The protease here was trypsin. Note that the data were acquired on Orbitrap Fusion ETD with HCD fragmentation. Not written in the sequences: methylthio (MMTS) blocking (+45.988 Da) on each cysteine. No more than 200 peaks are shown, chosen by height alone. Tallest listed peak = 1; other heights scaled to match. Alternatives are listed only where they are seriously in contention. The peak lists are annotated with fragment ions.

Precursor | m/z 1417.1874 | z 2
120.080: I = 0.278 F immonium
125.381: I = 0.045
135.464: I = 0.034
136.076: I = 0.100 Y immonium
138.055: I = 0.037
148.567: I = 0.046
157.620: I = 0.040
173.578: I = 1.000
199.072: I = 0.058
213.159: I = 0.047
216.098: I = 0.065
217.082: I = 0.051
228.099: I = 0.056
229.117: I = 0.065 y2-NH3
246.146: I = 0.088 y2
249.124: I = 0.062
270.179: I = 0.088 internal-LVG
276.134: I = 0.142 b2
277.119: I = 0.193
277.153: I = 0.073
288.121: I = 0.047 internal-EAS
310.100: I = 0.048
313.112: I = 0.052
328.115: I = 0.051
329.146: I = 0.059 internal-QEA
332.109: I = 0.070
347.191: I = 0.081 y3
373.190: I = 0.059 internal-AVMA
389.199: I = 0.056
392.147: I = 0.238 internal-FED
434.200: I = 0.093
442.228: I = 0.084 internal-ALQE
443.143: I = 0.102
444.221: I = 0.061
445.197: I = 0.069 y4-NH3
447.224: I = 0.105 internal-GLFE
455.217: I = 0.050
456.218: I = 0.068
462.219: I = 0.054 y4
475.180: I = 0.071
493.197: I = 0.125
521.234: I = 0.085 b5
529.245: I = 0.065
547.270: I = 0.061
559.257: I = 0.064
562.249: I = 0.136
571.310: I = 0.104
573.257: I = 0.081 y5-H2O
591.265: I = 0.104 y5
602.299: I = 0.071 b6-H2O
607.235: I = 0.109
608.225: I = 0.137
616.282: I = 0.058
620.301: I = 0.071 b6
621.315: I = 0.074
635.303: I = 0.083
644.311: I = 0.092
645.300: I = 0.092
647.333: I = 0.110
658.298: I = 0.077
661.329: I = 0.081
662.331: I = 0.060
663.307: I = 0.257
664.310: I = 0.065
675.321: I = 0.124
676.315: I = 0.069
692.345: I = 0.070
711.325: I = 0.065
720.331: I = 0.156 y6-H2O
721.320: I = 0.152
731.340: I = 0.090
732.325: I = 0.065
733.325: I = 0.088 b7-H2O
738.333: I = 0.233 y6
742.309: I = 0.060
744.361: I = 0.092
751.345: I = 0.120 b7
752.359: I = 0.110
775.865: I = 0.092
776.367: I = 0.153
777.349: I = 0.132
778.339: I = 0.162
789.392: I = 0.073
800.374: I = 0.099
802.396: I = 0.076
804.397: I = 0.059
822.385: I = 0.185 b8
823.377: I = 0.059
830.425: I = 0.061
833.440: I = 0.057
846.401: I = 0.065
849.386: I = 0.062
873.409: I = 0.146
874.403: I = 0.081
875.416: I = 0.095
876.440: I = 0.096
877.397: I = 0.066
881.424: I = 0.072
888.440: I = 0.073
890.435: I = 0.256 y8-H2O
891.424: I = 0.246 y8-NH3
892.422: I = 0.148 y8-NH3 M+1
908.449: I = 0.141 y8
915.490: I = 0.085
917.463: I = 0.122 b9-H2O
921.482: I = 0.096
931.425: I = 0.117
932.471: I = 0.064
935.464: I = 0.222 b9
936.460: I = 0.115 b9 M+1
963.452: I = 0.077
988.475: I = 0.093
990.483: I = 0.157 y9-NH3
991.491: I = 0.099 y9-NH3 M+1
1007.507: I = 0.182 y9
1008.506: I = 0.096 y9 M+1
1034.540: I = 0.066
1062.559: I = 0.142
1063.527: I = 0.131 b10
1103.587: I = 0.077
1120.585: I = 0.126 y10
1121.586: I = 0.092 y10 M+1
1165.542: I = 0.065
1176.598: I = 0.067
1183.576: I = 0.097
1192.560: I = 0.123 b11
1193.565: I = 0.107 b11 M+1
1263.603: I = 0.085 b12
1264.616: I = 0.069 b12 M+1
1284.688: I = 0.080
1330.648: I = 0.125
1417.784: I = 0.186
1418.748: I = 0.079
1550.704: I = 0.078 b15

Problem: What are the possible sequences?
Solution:
- FQSSAVMALQEASEAYLVGLFEDTNL	0.99

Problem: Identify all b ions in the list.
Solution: b2, b5, b6, b7, b8, b9, b10, b11, b12 and b15.

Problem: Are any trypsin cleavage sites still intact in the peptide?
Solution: Count: 0.

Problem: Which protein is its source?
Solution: Histone H3.2 (H3c2, P84228), residues 85 to 110; number of other genes with the same peptide: 2.